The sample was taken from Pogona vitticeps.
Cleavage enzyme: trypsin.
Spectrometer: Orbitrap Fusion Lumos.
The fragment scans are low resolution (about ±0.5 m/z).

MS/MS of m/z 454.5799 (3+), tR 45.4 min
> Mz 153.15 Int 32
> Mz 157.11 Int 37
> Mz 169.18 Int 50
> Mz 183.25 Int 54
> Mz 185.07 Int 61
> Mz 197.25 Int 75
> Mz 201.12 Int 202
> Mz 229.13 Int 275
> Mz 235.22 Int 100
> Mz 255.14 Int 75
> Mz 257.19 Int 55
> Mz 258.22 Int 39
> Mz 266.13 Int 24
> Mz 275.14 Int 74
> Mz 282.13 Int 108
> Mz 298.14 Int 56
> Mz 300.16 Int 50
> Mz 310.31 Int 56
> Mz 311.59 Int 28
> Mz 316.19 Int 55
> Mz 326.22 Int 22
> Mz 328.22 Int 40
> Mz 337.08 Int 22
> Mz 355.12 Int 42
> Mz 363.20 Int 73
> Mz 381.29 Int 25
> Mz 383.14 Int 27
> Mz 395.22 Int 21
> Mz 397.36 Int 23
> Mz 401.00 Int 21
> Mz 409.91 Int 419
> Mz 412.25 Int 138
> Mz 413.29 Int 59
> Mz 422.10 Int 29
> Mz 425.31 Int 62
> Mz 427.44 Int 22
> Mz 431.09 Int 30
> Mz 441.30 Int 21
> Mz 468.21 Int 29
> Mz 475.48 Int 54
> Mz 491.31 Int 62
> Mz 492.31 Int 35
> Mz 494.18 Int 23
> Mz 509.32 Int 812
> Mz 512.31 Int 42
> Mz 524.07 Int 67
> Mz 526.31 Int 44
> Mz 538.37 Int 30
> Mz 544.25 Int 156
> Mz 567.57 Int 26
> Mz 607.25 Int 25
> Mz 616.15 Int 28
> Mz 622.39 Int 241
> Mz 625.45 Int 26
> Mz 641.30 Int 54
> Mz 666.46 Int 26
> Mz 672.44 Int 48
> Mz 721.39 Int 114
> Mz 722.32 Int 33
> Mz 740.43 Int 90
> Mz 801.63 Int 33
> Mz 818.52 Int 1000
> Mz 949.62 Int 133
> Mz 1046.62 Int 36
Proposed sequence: IDSPMPVIPHQK, secure, 99%
Mods: none
Calculated mass: 1360.7173 Da
Mass error: +0.4 ppm
Bond coverage: 9 of 11
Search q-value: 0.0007
Species: Pogona vitticeps
Precursor neutral mass: 1360.718 Da
Identified fragments:
> Mz 153.15 Int 32 [?]
> Mz 157.11 Int 37 [?]
> Mz 169.18 Int 50 [?]
> Mz 183.25 Int 54 [?]
> Mz 185.07 Int 61 [?]
> Mz 197.25 Int 75 [?]
> Mz 201.12 Int 202 [a2]
> Mz 229.13 Int 275 [b2]
> Mz 235.22 Int 100 [?]
> Mz 255.14 Int 75 [?]
> Mz 257.19 Int 55 [y2-H2O]
> Mz 258.22 Int 39 [?]
> Mz 266.13 Int 24 [?]
> Mz 275.14 Int 74 [y2]
> Mz 282.13 Int 108 [?]
> Mz 298.14 Int 56 [b3-H2O]
> Mz 300.16 Int 50 [?]
> Mz 310.31 Int 56 [?]
> Mz 311.59 Int 28 [?]
> Mz 316.19 Int 55 [b3]
> Mz 326.22 Int 22 [?]
> Mz 328.22 Int 40 [?]
> Mz 337.08 Int 22 [?]
> Mz 355.12 Int 42 [?]
> Mz 363.20 Int 73 [?]
> Mz 381.29 Int 25 [?]
> Mz 383.14 Int 27 [?]
> Mz 395.22 Int 21 [?]
> Mz 397.36 Int 23 [?]
> Mz 401.00 Int 21 [?]
> Mz 409.91 Int 419 [y7++]
> Mz 412.25 Int 138 [y3]
> Mz 413.29 Int 59 [?]
> Mz 422.10 Int 29 [?]
> Mz 425.31 Int 62 [?]
> Mz 427.44 Int 22 [?]
> Mz 431.09 Int 30 [?]
> Mz 441.30 Int 21 [?]
> Mz 468.21 Int 29 [?]
> Mz 475.48 Int 54 [y8++]
> Mz 491.31 Int 62 [y4-H2O]
> Mz 492.31 Int 35 [?]
> Mz 494.18 Int 23 [?]
> Mz 509.32 Int 812 [y4]
> Mz 512.31 Int 42 [?]
> Mz 524.07 Int 67 [?]
> Mz 526.31 Int 44 [b5-H2O]
> Mz 538.37 Int 30 [?]
> Mz 544.25 Int 156 [b5]
> Mz 567.57 Int 26 [?]
> Mz 607.25 Int 25 [?]
> Mz 616.15 Int 28 [?]
> Mz 622.39 Int 241 [y5]
> Mz 625.45 Int 26 [?]
> Mz 641.30 Int 54 [b6]
> Mz 666.46 Int 26 [?]
> Mz 672.44 Int 48 [?]
> Mz 721.39 Int 114 [y6]
> Mz 722.32 Int 33 [y6 isotope]
> Mz 740.43 Int 90 [b7]
> Mz 801.63 Int 33 [?]
> Mz 818.52 Int 1000 [y7]
> Mz 949.62 Int 133 [y8]
> Mz 1046.62 Int 36 [y9]